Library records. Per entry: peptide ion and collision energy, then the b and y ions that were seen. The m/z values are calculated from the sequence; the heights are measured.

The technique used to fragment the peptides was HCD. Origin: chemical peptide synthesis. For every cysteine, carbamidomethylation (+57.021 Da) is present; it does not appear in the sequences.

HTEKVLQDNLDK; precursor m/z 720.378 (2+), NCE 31
147.113 (int. 31) (y1)
239.114 (int. 100) (b2)
262.140 (int. 38) (y2)
368.156 (int. 9) (b3)
375.224 (int. 18) (y3)
476.248 (int. 7) (b8²⁺)
489.267 (int. 44) (y4)
496.251 (int. 20) (b4)
536.803 (int. 8) (y9²⁺)
595.320 (int. 20) (b5)
604.294 (int. 23) (y5)
647.325 (int. 56) (b11²⁺)
651.849 (int. 49) (y11²⁺)
708.404 (int. 17) (b6)
732.352 (int. 27) (y6)
836.462 (int. 10) (b7)
845.436 (int. 60) (y7)
944.505 (int. 43) (y8)
951.489 (int. 32) (b8)
1072.600 (int. 42) (y9)
1178.616 (int. 21) (b10)
1201.642 (int. 73) (y10)
1293.643 (int. 16) (b11)
1302.690 (int. 44) (y11)

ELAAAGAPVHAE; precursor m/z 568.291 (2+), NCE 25
148.060 (int. 1) (y1)
219.098 (int. 2) (y2)
243.134 (int. 39) (b2)
312.161 (int. 1) (y6²⁺)
314.171 (int. 35) (b3)
356.156 (int. 16) (y3)
376.190 (int. 6) (y8²⁺)
385.208 (int. 22) (b4)
411.709 (int. 3) (y9²⁺)
447.227 (int. 6) (y10²⁺)
455.225 (int. 1) (y4)
456.245 (int. 16) (b5)
494.764 (int. 1) (b11²⁺)
503.769 (int. 1) (y11²⁺)
513.267 (int. 5) (b6)
552.278 (int. 58) (y5)
584.304 (int. 5) (b7)
623.315 (int. 14) (y6)
680.336 (int. 100) (y7)
751.373 (int. 68) (y8)
822.410 (int. 37) (y9)
893.448 (int. 37) (y10)

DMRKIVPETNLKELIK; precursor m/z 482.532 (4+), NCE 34
147.113 (int. 47) (y1)
247.075 (int. 1) (b2)
260.197 (int. 14) (y2)
266.139 (int. 1) (b4²⁺)
315.713 (int. 1) (y5²⁺)
322.681 (int. 19) (b5²⁺)
363.217 (int. 1) (y9³⁺)
372.215 (int. 30) (b6²⁺)
373.281 (int. 6) (y3)
395.568 (int. 41) (y10³⁺)
403.176 (int. 4) (b3)
420.742 (int. 1) (b7²⁺)
429.276 (int. 1) (y7²⁺)
479.800 (int. 11) (y8²⁺)
485.263 (int. 4) (b8²⁺)
502.324 (int. 12) (y4)
518.948 (int. 2) (b13³⁺)
531.271 (int. 23) (b4)
544.322 (int. 10) (y9²⁺)
556.643 (int. 4) (b14³⁺)
561.017 (int. 1) (y14³⁺)
592.848 (int. 100) (y10²⁺)
604.697 (int. 1) (y15³⁺)
642.382 (int. 5) (y11²⁺)
644.355 (int. 19) (b5)
649.350 (int. 4) (b11²⁺)
713.398 (int. 2) (b12²⁺)
743.423 (int. 11) (b6)
777.919 (int. 3) (b13²⁺)
834.461 (int. 3) (b14²⁺)
857.545 (int. 3) (y7)
958.593 (int. 10) (y8)
1087.636 (int. 3) (y9)

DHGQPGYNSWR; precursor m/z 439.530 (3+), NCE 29
175.119 (int. 23) (y1)
224.619 (int. 2) (y3²⁺)
253.093 (int. 25) (b2)
268.117 (int. 3) (b5²⁺)
281.640 (int. 2) (y4²⁺)
296.627 (int. 17) (b6²⁺)
310.115 (int. 12) (b3)
361.198 (int. 12) (y2)
363.172 (int. 2) (y5²⁺)
378.159 (int. 5) (b7²⁺)
435.180 (int. 2) (b8²⁺)
438.173 (int. 91) (b4)
448.230 (int. 36) (y3)
562.273 (int. 100) (y4)
592.247 (int. 58) (b6)
725.337 (int. 41) (y5)
755.311 (int. 6) (b7)
879.411 (int. 2) (y7)

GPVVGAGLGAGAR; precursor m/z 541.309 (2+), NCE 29
155.081 (int. 36) (b2)
175.119 (int. 2) (y1)
246.156 (int. 1) (y2)
254.150 (int. 64) (b3)
272.664 (int. 1) (y6²⁺)
303.178 (int. 3) (y3)
336.693 (int. 1) (y8²⁺)
353.218 (int. 19) (b4)
374.215 (int. 3) (y4)
410.240 (int. 5) (b5)
414.738 (int. 4) (y10²⁺)
431.236 (int. 18) (y5)
464.272 (int. 1) (y11²⁺)
481.277 (int. 7) (b6)
512.799 (int. 4) (y12²⁺)
538.298 (int. 2) (b7)
544.320 (int. 6) (y6)
601.342 (int. 30) (y7)
651.382 (int. 2) (b8)
672.379 (int. 18) (y8)
708.404 (int. 1) (b9)
729.400 (int. 100) (y9)
779.441 (int. 1) (b10)
828.469 (int. 46) (y10)
836.462 (int. 1) (b11)
907.500 (int. 1) (b12)
927.537 (int. 8) (y11)

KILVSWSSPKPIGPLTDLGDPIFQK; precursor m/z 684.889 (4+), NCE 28
147.113 (int. 8) (y1)
242.186 (int. 4) (b2)
268.166 (int. 3) (y4²⁺)
275.171 (int. 8) (y2)
316.692 (int. 11) (y5²⁺)
355.270 (int. 5) (b3)
374.205 (int. 3) (y6²⁺)
407.745 (int. 1) (b7²⁺)
422.240 (int. 22) (y3)
451.261 (int. 2) (b8²⁺)
454.339 (int. 15) (b4)
459.258 (int. 6) (y8²⁺)
497.629 (int. 3) (b14³⁺)
535.324 (int. 4) (y4)
541.371 (int. 6) (b5)
567.295 (int. 2) (y10²⁺)
569.006 (int. 12) (b16³⁺)
607.349 (int. 1) (b17³⁺)
632.377 (int. 87) (y5)
668.903 (int. 10) (b12²⁺)
697.414 (int. 83) (b13²⁺)
727.450 (int. 10) (b6)
734.744 (int. 2) (b21³⁺)
745.940 (int. 3) (b14²⁺)
747.404 (int. 21) (y6)
802.482 (int. 31) (b15²⁺)
804.425 (int. 100) (y7)
814.482 (int. 9) (b7)
853.006 (int. 6) (b16²⁺)
901.514 (int. 18) (b8)
910.519 (int. 86) (b17²⁺)
917.509 (int. 19) (y8)
918.517 (int. 10) (y17²⁺)
967.062 (int. 2) (b18²⁺)
995.572 (int. 2) (b19²⁺)
1032.536 (int. 16) (y9)
1053.086 (int. 9) (b20²⁺)
1126.662 (int. 3) (b10)
1133.584 (int. 8) (y10)
1158.154 (int. 2) (b22²⁺)
1246.668 (int. 1) (y11)
1336.799 (int. 1) (b12)

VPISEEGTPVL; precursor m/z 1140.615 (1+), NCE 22
197.128 (int. 1) (b2)
328.223 (int. 7) (y3)
429.271 (int. 1) (y4)
486.292 (int. 1) (y5)
526.287 (int. 4) (b5)
615.335 (int. 3) (y6)
655.330 (int. 14) (b6)
712.351 (int. 7) (b7)
744.377 (int. 2) (y7)
813.399 (int. 100) (b8)
831.409 (int. 7) (y8)
910.452 (int. 3) (b9)
1009.520 (int. 36) (b10)
1041.546 (int. 3) (y10)

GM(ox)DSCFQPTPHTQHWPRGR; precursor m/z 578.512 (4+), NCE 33
130.085 (int. 1) (y3³⁺)
175.119 (int. 4) (y1)
205.064 (int. 11) (b2)
232.140 (int. 1) (y2)
320.091 (int. 4) (b3)
336.190 (int. 1) (y5²⁺)
392.204 (int. 2) (y9³⁺)
407.123 (int. 1) (b4)
424.555 (int. 10) (y10³⁺)
468.749 (int. 1) (y7²⁺)
490.588 (int. 6) (y12³⁺)
519.273 (int. 6) (y8²⁺)
587.802 (int. 7) (y9²⁺)
635.641 (int. 1) (y15³⁺)
636.329 (int. 54) (y10²⁺)
664.652 (int. 1) (y16³⁺)
686.853 (int. 6) (y11²⁺)
735.379 (int. 100) (y12²⁺)
799.408 (int. 10) (y13²⁺)
842.281 (int. 1) (b7)
872.943 (int. 14) (y14²⁺)
952.958 (int. 1) (y15²⁺)

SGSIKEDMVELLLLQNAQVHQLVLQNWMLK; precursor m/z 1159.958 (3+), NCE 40
145.061 (int. 18) (b2)
147.113 (int. 56) (y1)
232.093 (int. 100) (b3)
260.197 (int. 60) (y2)
345.177 (int. 24) (b4)
391.237 (int. 50) (y3)
538.750 (int. 29) (b10²⁺)
595.292 (int. 17) (b11²⁺)
602.314 (int. 42) (b6)
691.360 (int. 27) (y5)
717.341 (int. 47) (b7)
819.418 (int. 20) (y6)
848.382 (int. 25) (b8)
932.502 (int. 21) (y7)
947.450 (int. 28) (b9)
1076.493 (int. 81) (b10)
1144.655 (int. 27) (y9)
1189.577 (int. 31) (b11)
1302.661 (int. 27) (b12)
1409.772 (int. 23) (y11)

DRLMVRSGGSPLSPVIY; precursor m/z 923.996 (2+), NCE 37
182.081 (int. 31) (y1)
272.135 (int. 38) (b2)
295.165 (int. 55) (y2)
491.286 (int. 28) (y4)
516.260 (int. 36) (b4)
615.328 (int. 18) (b5)
635.340 (int. 48) (b12²⁺)
678.856 (int. 62) (b13²⁺)
727.383 (int. 56) (b14²⁺)
776.917 (int. 97) (b15²⁺)
833.459 (int. 19) (b16²⁺)
866.482 (int. 100) (y16²⁺)
915.483 (int. 50) (b8)